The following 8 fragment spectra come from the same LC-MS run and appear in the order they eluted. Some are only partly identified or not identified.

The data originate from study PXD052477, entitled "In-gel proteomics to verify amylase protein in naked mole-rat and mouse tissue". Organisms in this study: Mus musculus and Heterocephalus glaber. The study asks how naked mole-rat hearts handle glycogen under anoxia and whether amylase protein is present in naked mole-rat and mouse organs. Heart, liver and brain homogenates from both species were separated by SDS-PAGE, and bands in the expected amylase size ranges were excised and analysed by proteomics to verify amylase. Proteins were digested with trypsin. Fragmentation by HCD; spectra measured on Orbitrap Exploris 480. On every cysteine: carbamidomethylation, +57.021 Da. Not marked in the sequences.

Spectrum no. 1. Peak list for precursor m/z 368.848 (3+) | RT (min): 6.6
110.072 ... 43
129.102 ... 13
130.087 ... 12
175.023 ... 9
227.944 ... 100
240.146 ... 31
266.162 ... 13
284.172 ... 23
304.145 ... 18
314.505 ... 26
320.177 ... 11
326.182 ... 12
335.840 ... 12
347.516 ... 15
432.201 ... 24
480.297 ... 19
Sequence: RM(+15.99)QEM(+15.99)LHK (90%)
Chemical formula: C44H77N15O14S2 | Matched intensity: 51%
Assignments: 284.172 is y2; 304.145 is b2; 432.201 is b3; 129.102 is y1-H2O; 130.087 is y1-NH3; 266.162 is y2-H2O; 240.146 is b2-CH4SO; 347.516 is prec-CH4SO+++; 110.072 is imm(H)

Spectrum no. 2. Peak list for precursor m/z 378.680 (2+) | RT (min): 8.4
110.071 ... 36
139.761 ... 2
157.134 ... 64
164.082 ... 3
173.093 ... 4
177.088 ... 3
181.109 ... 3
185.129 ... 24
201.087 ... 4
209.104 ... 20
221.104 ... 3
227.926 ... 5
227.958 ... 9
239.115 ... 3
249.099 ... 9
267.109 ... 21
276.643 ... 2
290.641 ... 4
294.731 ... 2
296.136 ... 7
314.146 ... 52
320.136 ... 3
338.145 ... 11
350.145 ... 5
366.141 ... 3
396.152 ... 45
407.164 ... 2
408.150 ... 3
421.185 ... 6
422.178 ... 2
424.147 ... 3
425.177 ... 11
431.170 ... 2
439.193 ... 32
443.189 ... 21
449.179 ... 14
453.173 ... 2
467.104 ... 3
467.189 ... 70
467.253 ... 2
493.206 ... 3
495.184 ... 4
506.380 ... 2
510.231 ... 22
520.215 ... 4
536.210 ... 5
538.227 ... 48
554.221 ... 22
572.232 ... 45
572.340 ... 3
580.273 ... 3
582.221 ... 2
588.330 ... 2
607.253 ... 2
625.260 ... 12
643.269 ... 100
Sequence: LAEEHAS (99%)
Chemical formula: C31H49N9O13 | Matched intensity: 75%
Assignments: 177.088 is y2; 314.146 is y3; 443.189 is y4; 572.232 is y5; 643.269 is y6; 185.129 is b2; 580.273 is b5; 290.641 is b5++; 296.136 is y3-H2O; 425.177 is y4-H2O; 554.221 is y5-H2O; 625.260 is y6-H2O; 157.134 is a2; 173.093 is int AE-CO; 181.109 is int HA-CO; 201.087 is int AE; 209.104 is int HA; 239.115 is int EH-CO; 249.099 is int EH-H2O; 267.109 is int EH; 320.136 is int EHA-H2O; 338.145 is int EHA; 396.152 is int EEH; 467.189 is int AEEH; 110.071 is imm(H)

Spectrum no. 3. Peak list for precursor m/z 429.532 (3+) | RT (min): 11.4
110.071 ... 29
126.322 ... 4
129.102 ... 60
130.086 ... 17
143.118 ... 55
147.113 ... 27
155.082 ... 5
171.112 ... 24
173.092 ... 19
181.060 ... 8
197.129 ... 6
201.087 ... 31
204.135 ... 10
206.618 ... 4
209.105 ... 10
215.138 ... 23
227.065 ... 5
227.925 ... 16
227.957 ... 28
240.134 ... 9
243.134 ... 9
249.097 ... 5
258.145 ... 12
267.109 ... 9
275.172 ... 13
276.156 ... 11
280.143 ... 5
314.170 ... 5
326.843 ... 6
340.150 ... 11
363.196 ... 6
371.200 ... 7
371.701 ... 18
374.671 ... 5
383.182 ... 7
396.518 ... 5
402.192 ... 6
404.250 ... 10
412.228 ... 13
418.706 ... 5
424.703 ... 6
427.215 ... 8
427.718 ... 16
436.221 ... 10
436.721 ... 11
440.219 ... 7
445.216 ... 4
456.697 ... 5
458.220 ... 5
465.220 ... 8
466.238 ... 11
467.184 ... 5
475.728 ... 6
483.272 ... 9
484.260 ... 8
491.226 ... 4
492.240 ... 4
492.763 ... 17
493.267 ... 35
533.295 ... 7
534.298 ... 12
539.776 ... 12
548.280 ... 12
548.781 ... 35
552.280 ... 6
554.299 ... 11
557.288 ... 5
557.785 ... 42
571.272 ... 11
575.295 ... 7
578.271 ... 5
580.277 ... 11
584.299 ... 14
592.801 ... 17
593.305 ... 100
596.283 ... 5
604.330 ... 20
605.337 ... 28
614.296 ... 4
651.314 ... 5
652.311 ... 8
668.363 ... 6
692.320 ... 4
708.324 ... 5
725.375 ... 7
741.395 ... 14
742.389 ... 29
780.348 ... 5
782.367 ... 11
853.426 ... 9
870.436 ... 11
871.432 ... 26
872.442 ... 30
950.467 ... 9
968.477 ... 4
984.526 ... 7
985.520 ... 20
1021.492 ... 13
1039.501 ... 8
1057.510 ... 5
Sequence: EDLM(+15.99)NNAAHAGK (90%)
Chemical formula: C51H83N17O20S | Matched intensity: 19%
Assignments: 147.113 is y1; 204.135 is y2; 275.172 is y3; 412.228 is y4; 206.618 is y4++; 483.272 is y5; 554.299 is y6; 465.220 is y9++; 129.102 is y1-H2O; 130.086 is y1-NH3; 258.145 is y3-NH3; 466.238 is y5-NH3; 651.314 is y7-NH3; 383.182 is y8-NH3++; 456.697 is y9-NH3++; 227.065 is b2-H2O; 340.150 is b3-H2O; 110.071 is imm(H)
Probably mixed in: VAEIEHAEKEK (3+, m/z 428.23): 171.112 is b2; 276.156 is y2; 404.250 is y3; 533.295 is y4; 604.330 is y5; 870.436 is y7

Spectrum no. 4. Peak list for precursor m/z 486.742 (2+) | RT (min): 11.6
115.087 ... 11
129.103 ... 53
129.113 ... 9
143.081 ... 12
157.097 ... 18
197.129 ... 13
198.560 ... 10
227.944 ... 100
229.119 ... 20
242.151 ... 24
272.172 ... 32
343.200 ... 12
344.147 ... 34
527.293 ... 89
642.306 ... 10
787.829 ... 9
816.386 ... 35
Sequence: GVSSDPSPAR (60%)
Assignments: 527.293 is y5; 816.386 is y8; 157.097 is b2; 129.103 is a2; 129.113 is imm(R)

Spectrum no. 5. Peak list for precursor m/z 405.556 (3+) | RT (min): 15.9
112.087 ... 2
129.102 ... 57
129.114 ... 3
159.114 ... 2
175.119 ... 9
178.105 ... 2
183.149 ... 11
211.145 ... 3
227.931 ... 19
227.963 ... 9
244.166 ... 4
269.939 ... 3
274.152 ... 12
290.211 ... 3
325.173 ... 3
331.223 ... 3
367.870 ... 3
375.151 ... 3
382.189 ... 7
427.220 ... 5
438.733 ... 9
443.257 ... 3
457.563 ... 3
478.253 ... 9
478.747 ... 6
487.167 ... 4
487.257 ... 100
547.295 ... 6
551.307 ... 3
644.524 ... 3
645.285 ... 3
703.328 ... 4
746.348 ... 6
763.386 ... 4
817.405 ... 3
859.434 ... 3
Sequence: (+42.01)-AKPLTDSERR (99%)
Chemical formula: C50H87N17O18 | Matched intensity: 61%
Assignments: 175.119 is y1; 331.223 is y2; 547.295 is y4; 274.152 is y4++; 382.189 is y6++; 438.733 is y7++; 487.257 is y8++; 325.173 is y8+++; 551.307 is y9++; 367.870 is y9+++; 746.348 is y6-NH3; 859.434 is y7-NH3; 478.253 is y8-H2O++; 478.747 is y8-NH3++; 183.149 is int PL-CO; 211.145 is int PL; 427.220 is int PLTD; 112.087 is imm(R-NH3); 129.114 is imm(R)

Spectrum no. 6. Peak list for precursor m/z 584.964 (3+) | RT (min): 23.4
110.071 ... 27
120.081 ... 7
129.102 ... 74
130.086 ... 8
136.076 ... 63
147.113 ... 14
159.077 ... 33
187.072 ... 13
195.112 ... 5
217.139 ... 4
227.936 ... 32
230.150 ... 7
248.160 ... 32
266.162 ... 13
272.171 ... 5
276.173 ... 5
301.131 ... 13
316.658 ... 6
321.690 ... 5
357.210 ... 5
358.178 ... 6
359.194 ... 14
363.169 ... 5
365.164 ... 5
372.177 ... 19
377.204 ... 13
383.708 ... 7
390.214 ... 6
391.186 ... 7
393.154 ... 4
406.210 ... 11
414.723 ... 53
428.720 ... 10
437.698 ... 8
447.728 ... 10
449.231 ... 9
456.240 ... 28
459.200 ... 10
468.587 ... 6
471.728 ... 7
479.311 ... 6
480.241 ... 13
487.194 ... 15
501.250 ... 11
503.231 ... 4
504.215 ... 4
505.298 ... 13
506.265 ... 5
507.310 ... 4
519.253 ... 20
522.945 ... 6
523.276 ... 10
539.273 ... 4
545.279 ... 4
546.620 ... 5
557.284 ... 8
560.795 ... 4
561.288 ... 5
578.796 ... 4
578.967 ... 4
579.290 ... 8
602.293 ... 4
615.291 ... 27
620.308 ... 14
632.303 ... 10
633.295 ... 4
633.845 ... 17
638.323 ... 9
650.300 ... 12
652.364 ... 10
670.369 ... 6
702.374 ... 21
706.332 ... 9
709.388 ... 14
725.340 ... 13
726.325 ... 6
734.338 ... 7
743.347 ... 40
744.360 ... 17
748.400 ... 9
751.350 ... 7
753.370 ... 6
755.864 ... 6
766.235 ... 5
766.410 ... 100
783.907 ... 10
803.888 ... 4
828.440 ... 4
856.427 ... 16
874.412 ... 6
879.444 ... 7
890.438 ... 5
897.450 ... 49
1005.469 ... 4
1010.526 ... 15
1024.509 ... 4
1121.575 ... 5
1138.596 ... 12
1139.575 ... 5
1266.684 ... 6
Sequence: DAYHKQIMGGFKETK (99%)
Chemical formula: C78H121N21O23S | Matched intensity: 69%
Assignments: 147.113 is y1; 248.160 is y2; 377.204 is y3; 505.298 is y4; 652.364 is y5; 709.388 is y6; 766.410 is y7; 383.708 is y7++; 897.450 is y8; 449.231 is y8++; 1010.526 is y9; 1138.596 is y10; 1266.684 is y11; 633.845 is y11++; 702.374 is y12++; 468.587 is y12+++; 783.907 is y13++; 522.945 is y13+++; 546.620 is y14+++; 187.072 is b2; 487.194 is b4; 615.291 is b5; 743.347 is b6; 372.177 is b6++; 856.427 is b7; 428.720 is b7++; 753.370 is b13++; 803.888 is b14++; 129.102 is y1-H2O; 130.086 is y1-NH3; 230.150 is y2-H2O; 359.194 is y3-H2O; 748.400 is y7-H2O; 879.444 is y8-H2O; 1121.575 is y10-NH3; 560.795 is y10-H2O++; 561.288 is y10-NH3++; 725.340 is b6-H2O; 726.325 is b6-NH3; 363.169 is b6-H2O++; 744.360 is b13-H2O++; 159.077 is a2; 459.200 is a4; 828.440 is a7; 578.967 is prec-H2O+++; 579.290 is prec-NH3+++; 266.162 is int HK; 276.173 is int FK; 301.131 is int YH; 390.214 is int GGFK; 557.284 is int YHKQ; 110.071 is imm(H); 120.081 is imm(F); 136.076 is imm(Y); 523.276 is y13+++ isotope

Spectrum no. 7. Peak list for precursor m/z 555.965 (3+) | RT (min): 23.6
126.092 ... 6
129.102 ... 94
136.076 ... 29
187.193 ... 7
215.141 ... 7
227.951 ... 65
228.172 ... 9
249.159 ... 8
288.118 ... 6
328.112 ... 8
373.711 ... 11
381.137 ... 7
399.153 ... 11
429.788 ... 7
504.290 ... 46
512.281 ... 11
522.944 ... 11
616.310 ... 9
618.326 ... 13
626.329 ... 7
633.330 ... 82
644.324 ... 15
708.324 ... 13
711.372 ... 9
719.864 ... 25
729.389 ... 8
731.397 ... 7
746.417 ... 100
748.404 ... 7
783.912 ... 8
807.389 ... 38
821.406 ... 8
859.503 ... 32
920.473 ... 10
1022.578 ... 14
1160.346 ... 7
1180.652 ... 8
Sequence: VKEESAYILESNRK (99%)
Chemical formula: C72H120N20O25 | Matched intensity: 70%
Assignments: 504.290 is y4; 633.330 is y5; 746.417 is y6; 373.711 is y6++; 859.503 is y7; 719.864 is y12++; 783.912 is y13++; 522.944 is y13+++; 228.172 is b2; 644.324 is b6; 807.389 is b7; 920.473 is b8; 129.102 is y1-H2O; 616.310 is y5-NH3; 729.389 is y6-NH3; 288.118 is int ESA; 136.076 is imm(Y)

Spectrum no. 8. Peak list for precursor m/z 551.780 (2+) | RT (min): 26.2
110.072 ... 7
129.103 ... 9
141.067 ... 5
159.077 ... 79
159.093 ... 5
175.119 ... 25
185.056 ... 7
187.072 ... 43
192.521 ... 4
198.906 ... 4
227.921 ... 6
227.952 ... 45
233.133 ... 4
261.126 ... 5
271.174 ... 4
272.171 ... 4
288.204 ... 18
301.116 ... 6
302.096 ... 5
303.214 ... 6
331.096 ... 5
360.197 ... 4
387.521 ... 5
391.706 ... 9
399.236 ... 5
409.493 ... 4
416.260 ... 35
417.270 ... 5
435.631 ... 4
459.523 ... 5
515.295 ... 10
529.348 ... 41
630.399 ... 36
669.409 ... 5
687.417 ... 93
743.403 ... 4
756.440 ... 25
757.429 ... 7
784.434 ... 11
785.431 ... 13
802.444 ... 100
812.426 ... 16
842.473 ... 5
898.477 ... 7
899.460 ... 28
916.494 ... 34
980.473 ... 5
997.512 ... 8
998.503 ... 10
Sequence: EGNEKEIQR (80%)
Assignments: 175.119 is y1; 416.260 is y3; 802.444 is y6; 916.494 is y7; 187.072 is b2; 301.116 is b3; 399.236 is y3-NH3; 784.434 is y6-H2O; 898.477 is y7-H2O; 899.460 is y7-NH3; 159.077 is a2